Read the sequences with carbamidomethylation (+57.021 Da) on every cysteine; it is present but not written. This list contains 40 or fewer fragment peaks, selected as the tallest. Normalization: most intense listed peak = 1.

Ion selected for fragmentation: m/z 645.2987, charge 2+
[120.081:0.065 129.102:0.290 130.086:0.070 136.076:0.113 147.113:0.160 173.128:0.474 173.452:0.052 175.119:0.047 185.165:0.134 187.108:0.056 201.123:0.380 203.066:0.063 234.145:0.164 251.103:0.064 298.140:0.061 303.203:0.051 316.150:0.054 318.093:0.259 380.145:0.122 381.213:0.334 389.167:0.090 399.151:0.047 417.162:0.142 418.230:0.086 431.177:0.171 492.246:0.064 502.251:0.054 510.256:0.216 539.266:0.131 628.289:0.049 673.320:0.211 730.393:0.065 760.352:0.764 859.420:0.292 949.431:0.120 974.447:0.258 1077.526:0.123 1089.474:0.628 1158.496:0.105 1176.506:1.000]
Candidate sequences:
1. ISDDVSYEFSK [99%]
Mods: none; Elemental formula: C57H84N12O22; Monoisotopic mass: 1288.5823 Da; Intensity explained: 86%; Bonds covered: 10 of 10; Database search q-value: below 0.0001; Taxon: Sulfurospirillum multivorans; Order taken from the database: none
Fragment assignments: 120.08 immonium F, 129.10 y1-H2O+, 130.09 y1-NH3+, 136.08 immonium Y, 147.11 y1+, 173.13 a2+, 187.11 internal VS, 201.12 b2+, 203.07 internal SD, 234.15 y2+, 251.10 internal SY, 298.14 b3-H2O+, 316.15 b3+, 318.09 internal SDD, 380.15 internal SYE, 381.21 y3+, 417.16 internal SDDV, 431.18 b4+, 492.25 y4-H2O+, 510.26 y4+, 673.32 y5+, 760.35 y6+, 859.42 y7+, 974.45 y8+, 1089.47 y9+, 1158.50 y10-H2O+, 1176.51 y10+

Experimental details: Species in the dataset: Sulfurospirillum multivorans and Sulfurospirillum cavolei NBRC 109482. Experimental condition: material: cells; extract: crude extract, short SDS gel cleanup. The digesting enzyme was trypsin. Spectra were acquired by HCD fragmentation; the instrument was Orbitrap Fusion.